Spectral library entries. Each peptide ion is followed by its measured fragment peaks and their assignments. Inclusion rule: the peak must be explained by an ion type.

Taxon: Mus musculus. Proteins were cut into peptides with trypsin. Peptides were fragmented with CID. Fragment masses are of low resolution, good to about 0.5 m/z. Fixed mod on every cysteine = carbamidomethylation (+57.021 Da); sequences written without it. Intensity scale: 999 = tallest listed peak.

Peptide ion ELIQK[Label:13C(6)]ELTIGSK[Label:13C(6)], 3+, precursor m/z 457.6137
215.18 300 a2
297.17 611 y3
338.12 360 b3-H2O
410.30 471 y4
411.25 144 y4 iso1
444.22 443 y8^2
472.37 398 b8-H2O^2
508.31 355 y9^2
511.28 999 y5
512.37 199 y5 iso1
528.89 382 b9-H2O^2
564.69 182 y10^2
624.47 367 y6
625.51 106 y6 iso1
ID confidence: 99%

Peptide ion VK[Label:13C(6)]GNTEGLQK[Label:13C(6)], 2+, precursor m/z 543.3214
234.23 132 b2
451.15 258 y4
452.19 33 y4 iso1
489.29 89 b5-NH3
493.92 272 y9^2
534.50 165 precursor-H2O^2
580.27 52 y5
581.19 18 y5 iso1
617.27 22 b6-H2O
635.36 66 b6
636.20 20 b6 iso1
681.33 65 y6
795.35 51 y7
805.44 36 b8
806.57 20 b8 iso1
834.48 52 y8-H2O
852.41 999 y8
853.39 532 y8 iso1
933.50 72 b9
ID confidence: 99%

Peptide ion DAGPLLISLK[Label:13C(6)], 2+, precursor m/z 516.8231
159.15 149 a2
186.99 249 b2
244.06 134 b3
353.31 624 y3
395.38 638 y7^2
423.93 999 y8^2
454.12 80 b5
466.30 512 y4
467.31 87 y4 iso1
507.94 503 precursor-H2O^2
549.22 89 b6-H2O
567.29 307 b6
568.30 116 b6 iso1
579.34 208 y5
580.51 64 y5 iso1
662.31 113 b7-H2O
680.29 293 b7
681.24 101 b7 iso1
767.46 71 b8
789.47 507 y7
846.52 858 y8
847.57 487 y8 iso1
880.56 65 b9
ID confidence: 99%

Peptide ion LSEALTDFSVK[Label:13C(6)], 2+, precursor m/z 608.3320
183.20 39 b2-H2O
201.20 103 b2
312.22 72 b3-H2O
330.07 47 b3
339.17 104 y3
373.19 44 a4
383.15 76 b4-H2O
401.16 253 b4
402.24 41 b4 iso1
486.38 290 y4
496.23 239 b5-H2O
508.43 95 y9^2
514.19 231 b5
515.18 51 b5 iso1
587.27 113 a6
599.58 314 precursor-H2O^2
601.27 199 y5
602.24 58 y5 iso1
702.40 999 y6
703.36 310 y6 iso1
730.39 67 b7
797.33 86 y7-H2O
815.42 410 y7
816.35 173 y7 iso1
877.28 76 b8
886.51 260 y8
887.52 62 y8 iso1
1015.53 195 y9
1016.55 109 y9 iso1
1102.49 68 y10
ID confidence: 99%

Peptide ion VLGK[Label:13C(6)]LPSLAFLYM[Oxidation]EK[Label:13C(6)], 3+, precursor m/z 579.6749
185.21 59 a2
213.19 96 b2
265.10 43 y2-NH3
353.22 69 y5^2
404.26 53 b4
407.88 48 b8^2
426.84 300 y6^2
429.22 157 y3
443.38 198 b9^2
462.34 55 y7^2
517.29 475 b5 or b10^2
562.31 182 y9^2
564.34 88 b11-H2O^2
592.21 999 y4
593.20 289 y4 iso1
654.94 82 b12^2
705.27 461 y5
706.35 117 y5 iso1
728.51 44 b13^2
763.07 381 y13^2
814.59 136 b8
852.44 404 y6
853.44 139 y6 iso1
885.57 150 b9
923.44 48 y7
1032.63 80 b10
1033.57 58 b10 iso1
ID confidence: 99%